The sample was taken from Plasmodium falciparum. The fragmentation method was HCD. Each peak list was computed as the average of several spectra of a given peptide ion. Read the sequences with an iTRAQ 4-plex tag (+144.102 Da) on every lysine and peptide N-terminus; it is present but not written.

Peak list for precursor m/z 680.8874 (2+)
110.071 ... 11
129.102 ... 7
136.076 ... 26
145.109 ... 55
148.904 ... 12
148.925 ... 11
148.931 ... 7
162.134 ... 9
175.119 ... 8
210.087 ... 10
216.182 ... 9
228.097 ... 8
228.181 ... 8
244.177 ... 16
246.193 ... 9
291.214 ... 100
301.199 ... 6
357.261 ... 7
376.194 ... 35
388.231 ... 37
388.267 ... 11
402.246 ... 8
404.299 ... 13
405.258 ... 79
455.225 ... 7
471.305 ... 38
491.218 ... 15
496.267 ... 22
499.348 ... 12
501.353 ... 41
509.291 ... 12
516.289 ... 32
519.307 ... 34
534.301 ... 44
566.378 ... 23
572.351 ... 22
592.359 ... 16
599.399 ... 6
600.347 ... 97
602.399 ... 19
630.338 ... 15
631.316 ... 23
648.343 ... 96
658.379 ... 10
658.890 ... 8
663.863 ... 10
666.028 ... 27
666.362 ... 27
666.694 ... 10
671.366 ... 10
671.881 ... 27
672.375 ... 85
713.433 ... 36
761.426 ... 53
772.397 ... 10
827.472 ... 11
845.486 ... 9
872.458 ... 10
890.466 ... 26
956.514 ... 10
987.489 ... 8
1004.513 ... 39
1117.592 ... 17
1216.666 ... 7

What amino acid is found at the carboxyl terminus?
Lysine, written K.

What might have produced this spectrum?
VINELNENK (0.99)

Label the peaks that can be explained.
291.214 is y1; 405.258 is y2; 534.301 is y3; 648.343 is y4; 761.426 is y5; 890.466 is y6; 1004.513 is y7; 1117.592 is y8; 244.177 is b1; 357.261 is b2; 471.305 is b3; 600.347 is b4; 713.433 is b5; 827.472 is b6; 956.514 is b7; 388.231 is y2-NH3; 516.289 is y3-H2O; 630.338 is y4-H2O; 631.316 is y4-NH3; 872.458 is y6-H2O; 987.489 is y7-NH3; 216.182 is a1; 572.351 is a4; 671.881 is p-H2O^2; 672.375 is p-NH3^2; 145.109 is cleaved tag

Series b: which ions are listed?
b1, b2, b3, b4, b5, b6 and b7.

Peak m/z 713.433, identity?
Identity of m/z 713.433: b5 - the first 5 residues (VINEL), charge 1+.

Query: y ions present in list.
y1, y2, y3, y4, y5, y6, y7 and y8.